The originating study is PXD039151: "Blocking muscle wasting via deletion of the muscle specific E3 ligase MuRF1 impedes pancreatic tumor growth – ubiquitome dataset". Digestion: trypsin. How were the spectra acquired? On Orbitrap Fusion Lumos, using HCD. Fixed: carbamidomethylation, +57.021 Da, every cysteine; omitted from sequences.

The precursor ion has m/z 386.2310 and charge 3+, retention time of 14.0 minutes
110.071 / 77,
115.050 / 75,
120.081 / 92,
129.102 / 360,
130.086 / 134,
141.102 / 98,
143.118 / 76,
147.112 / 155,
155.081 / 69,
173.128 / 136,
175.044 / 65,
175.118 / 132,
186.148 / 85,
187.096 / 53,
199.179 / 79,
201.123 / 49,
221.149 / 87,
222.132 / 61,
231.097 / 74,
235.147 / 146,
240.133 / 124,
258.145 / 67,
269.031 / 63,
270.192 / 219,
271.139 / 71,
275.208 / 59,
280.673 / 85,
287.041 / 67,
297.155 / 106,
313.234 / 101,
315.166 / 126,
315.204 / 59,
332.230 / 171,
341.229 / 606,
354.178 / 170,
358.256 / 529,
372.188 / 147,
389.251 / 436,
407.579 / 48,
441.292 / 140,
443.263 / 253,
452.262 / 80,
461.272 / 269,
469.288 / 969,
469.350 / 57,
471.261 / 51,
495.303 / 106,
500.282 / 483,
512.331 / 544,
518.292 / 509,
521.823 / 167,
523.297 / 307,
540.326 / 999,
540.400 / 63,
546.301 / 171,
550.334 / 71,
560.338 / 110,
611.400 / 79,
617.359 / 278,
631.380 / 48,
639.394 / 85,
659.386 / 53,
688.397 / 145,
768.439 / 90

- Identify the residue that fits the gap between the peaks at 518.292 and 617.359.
  The residue mass of valine (V) is 99.068, which matches the gap of 99.067.

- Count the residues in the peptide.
  It contains 9 residues.

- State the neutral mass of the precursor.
  Take the m/z, subtract 1.00728, multiply what remains by 3, and you get 1155.671 Da.

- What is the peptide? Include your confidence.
    RIAQAVEK[GG]K (0.99)

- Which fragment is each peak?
  y1-H2O = 129.10; y1-NH3 = 130.09; y1 = 147.11; b4^2 = 235.15; b2 = 270.19; internal-AQA = 271.14; a3 = 313.23; b3 = 341.23; internal-EK[GG]-H2O = 354.18; internal-EK[GG] = 372.19; y2 = 389.25; a4 = 441.29; b4-NH3 = 452.26; b4 = 469.29; y3-H2O = 500.28; a5 = 512.33; y3 = 518.29; b5-NH3 = 523.30; b5 = 540.33; a6 = 611.40; y4 = 617.36; b6 = 639.39; y5 = 688.40; b7 = 768.44